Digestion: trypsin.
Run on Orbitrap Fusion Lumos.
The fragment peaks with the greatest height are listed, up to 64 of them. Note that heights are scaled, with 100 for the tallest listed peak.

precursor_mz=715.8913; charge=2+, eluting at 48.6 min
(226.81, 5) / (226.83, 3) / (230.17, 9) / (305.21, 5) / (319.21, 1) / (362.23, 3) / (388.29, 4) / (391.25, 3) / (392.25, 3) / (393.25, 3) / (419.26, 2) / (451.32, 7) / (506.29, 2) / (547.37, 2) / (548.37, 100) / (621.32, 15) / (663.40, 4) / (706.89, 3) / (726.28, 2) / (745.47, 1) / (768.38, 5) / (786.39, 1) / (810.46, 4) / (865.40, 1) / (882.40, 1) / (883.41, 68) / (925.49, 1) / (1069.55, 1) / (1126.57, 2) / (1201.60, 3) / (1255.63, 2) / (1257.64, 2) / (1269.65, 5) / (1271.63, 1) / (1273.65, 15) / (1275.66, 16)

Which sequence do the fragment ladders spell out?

The 2+ precursor at m/z 715.8913 corresponds to a neutral mass of 1429.768 Da.

In the y series, reading runs from the C-terminus and begins at water plus a proton (19.018):
y1 451.32: +432.30 = K(+304.21)
y2 548.37: +97.05 = P
y3 663.40: +115.03 = D
y4 810.46: +147.06 = F
y5 925.49: +115.03 = D
y7 1069.55: +144.06 = a mass that would fit G + S
Interval from the last y ion to the full peptide (MH+): 361.23 = G with the terminal +304.21

The b ions, taken from the N-terminus, build up from a proton (1.007):
b1 362.23: +361.22 = G with the terminal +304.21
b2 419.26: +57.03 = G
b3 506.29: +87.03 = S
b4 621.32: +115.03 = D
b5 768.38: +147.06 = F
b6 883.41: +115.03 = D
Gap between the last b ion and the whole peptide (MH+, less water): 529.35 = a mass that would fit K(+304.21) + P

Peptide: [TMTpro]-GGSDFDPK[TMTpro] | calculated mass: 1429.770 Da.

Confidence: 99%
What each peak is: cleaved tag = 305.21 | b1 = 362.23 | b2 = 419.26 | y1 = 451.32 | b3 = 506.29 | y2 = 548.37 | b4 = 621.32 | y3 = 663.40 | p-18(2+) = 706.89 | b5 = 768.38 | y4 = 810.46 | b6-18 = 865.40 | b6 = 883.41 | y5 = 925.49 | y7 = 1069.55